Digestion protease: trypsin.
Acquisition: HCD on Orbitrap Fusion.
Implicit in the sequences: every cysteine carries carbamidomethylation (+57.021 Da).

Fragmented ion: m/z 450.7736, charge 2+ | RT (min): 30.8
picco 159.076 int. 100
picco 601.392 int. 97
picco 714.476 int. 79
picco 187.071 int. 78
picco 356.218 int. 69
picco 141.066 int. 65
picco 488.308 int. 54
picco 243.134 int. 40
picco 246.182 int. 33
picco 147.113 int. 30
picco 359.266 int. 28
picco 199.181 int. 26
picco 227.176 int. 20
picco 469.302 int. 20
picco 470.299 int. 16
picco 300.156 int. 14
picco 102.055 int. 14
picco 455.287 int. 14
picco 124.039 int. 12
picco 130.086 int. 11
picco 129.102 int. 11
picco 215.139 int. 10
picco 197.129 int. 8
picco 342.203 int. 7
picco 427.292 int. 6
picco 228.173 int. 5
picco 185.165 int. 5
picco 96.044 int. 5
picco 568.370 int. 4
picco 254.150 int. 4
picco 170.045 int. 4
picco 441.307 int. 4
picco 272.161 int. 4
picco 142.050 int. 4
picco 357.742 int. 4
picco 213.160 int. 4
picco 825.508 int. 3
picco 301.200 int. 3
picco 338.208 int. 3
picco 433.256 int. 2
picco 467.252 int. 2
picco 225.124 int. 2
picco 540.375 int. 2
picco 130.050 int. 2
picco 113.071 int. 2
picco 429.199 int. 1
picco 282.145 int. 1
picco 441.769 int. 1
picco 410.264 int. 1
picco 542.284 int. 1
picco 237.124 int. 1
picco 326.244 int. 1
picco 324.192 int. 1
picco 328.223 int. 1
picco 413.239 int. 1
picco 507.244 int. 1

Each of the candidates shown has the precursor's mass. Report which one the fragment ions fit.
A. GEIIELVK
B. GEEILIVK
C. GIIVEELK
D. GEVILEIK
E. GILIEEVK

Choose A, GEIIELVK.

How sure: high
Assignments: a2 = 159.08 | y5 = 601.39 | y6 = 714.48 | b2 = 187.07 | internal-EII = 356.22 | y4 = 488.31 | internal-EI = 243.13 | y2 = 246.18 | y1 = 147.11 | y3 = 359.27 | internal-II-28 = 199.18 | internal-II = 227.18 | internal-IIEL = 469.30 | y4-18 = 470.30 | b3 = 300.16 | immonium E = 102.06 | internal-IELV = 455.29 | y1-17 = 130.09 | y1-18 = 129.10 | internal-EI-28 = 215.14 | internal-ELV = 342.20 | y2-18 = 228.17 | internal-LV-28 = 185.17 | a3 = 272.16 | y6^2+ = 357.74 | internal-LV = 213.16 | y7-18 = 825.51 | y5^2+ = 301.20 | internal-EII-18 = 338.21 | internal-EI-18 = 225.12 | b3-18 = 282.15 | precursor-18^2+ = 441.77 | b5 = 542.28 | internal-ELV-18 = 324.19 | b4 = 413.24